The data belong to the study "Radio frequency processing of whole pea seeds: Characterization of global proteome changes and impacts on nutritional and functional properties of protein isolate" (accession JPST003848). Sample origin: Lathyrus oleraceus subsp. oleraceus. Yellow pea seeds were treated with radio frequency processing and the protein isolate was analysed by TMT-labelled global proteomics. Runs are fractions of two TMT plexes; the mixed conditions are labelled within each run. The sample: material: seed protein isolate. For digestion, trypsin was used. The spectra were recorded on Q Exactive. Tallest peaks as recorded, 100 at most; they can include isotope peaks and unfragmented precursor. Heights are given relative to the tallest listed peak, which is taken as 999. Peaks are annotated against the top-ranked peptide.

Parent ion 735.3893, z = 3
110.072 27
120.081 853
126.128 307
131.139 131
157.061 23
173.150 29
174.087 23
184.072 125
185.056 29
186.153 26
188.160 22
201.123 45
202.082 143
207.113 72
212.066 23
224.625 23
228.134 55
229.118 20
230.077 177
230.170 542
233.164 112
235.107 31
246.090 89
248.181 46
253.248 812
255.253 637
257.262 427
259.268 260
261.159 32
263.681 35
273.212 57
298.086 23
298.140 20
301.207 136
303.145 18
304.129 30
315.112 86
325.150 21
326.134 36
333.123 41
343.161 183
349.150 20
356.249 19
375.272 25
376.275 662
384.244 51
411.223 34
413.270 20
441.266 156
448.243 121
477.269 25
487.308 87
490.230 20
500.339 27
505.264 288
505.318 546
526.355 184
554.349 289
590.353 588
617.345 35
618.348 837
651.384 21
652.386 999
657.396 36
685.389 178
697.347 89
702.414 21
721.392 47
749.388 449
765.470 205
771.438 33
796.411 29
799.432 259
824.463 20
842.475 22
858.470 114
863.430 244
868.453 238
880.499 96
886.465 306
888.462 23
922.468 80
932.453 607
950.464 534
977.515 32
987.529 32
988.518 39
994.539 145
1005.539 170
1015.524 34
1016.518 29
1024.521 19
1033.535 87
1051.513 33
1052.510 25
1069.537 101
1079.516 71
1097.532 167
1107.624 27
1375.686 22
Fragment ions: {"376.275": "y1 +K(tmt)", "505.318": "y2 +E", "652.386": "y3 +F", "765.470": "y4 +I", "880.499": "y5 +D", "994.539": "y6 +N", "1107.624": "y7 +I", "301.207": "b1 +(tmt)-A", "448.243": "b2 +M(ox)", "505.264": "b3 +G", "618.348": "b4 +I", "749.388": "b5 +M", "863.430": "b6 +N", "950.464": "b7 +S", "1097.532": "b8 +F", "487.308": "y2-18", "977.515": "y6-17", "384.244": "b2-64", "441.266": "b3-64", "554.349": "b4-64", "685.389": "b5-64", "799.432": "b6-64", "886.465": "b7-64", "932.453": "b7-18", "1033.535": "b8-64", "1079.516": "b8-18", "1375.686": "b11-64", "273.212": "a1", "477.269": "a3", "590.353": "a4", "721.392": "a5", "922.468": "a7", "1069.537": "a8", "174.087": "internal NS-28", "184.072": "internal NS-18", "201.123": "internal DI-28", "202.082": "internal NS", "207.113": "internal SF-28", "228.134": "internal IN", "229.118": "internal DI", "230.077": "internal ND", "233.164": "internal FI-28", "235.107": "internal SF", "246.090": "internal MN", "261.159": "internal FI", "315.112": "internal MNS-18", "333.123": "internal MNS", "343.161": "internal IND", "349.150": "internal NSF", "490.230": "internal FIND", "120.081": "imm. F", "230.170": "tag ion", "126.128": "reporter ion", "131.139": "reporter ion"}
What it could be:
#1 (tmt)-AM(ox)GIMNSFINDIFEK(tmt) - high
PTMs: a TMT 6/10/11-plex tag on the N-terminus, oxidation on M2 and a TMT 6/10/11-plex tag on K15
Monoisotopic mass: 2203.1423 Da
Error: +1.7 ppm
Intensity explained: 75%
Cleavages seen: 14 of 14
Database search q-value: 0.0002
Observed mass: 2203.146 Da